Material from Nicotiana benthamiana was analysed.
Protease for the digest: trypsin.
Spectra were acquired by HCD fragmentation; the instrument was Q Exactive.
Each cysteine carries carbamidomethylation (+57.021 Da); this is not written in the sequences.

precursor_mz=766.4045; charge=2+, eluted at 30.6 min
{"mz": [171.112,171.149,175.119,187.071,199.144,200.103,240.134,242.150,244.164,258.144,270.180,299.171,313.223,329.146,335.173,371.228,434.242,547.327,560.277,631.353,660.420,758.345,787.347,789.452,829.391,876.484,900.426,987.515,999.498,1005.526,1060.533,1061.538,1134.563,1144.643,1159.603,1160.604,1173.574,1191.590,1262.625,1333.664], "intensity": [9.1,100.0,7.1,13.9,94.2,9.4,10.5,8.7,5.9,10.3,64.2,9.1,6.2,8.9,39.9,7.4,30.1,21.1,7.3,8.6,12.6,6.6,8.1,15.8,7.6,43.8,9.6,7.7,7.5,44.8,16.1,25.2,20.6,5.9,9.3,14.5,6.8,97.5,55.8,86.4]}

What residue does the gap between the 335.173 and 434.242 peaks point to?
The gap amounts to 99.069; the matching residue is valine (V) at residue mass 99.068.

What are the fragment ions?
y3+ = 335.173, y4+ = 434.242, y5+ = 547.327, y7+ = 789.452, y8+ = 876.484, y9+ = 1005.526, y10+ = 1134.563, y11+ = 1191.590, y12+ = 1262.625, y13+ = 1333.664, b2+ = 199.144, b3+ = 270.180, y9-H2O+ = 987.515, y11-H2O+ = 1173.574, a2+ = 171.149, int. VA = 171.112, int. GE = 187.071, int. AAG = 200.103, int. VAA = 242.150, int. VAAG = 299.171, int. AAGE = 329.146

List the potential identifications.
VVAAGEESELLVGMK
Conf.: very strong, 99%
Not ruled out: none

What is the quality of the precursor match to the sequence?
The deviation from the calculated m/z of 766.4054 is -1.2 ppm.

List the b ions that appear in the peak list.
b2 and b3.

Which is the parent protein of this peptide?
Translocon-associated protein subunit alpha (LOC104211024, A0A1U7V930, Nicotiana sylvestris), residues 76 to 90; the same sequence is also encoded elsewhere (other genes: 1).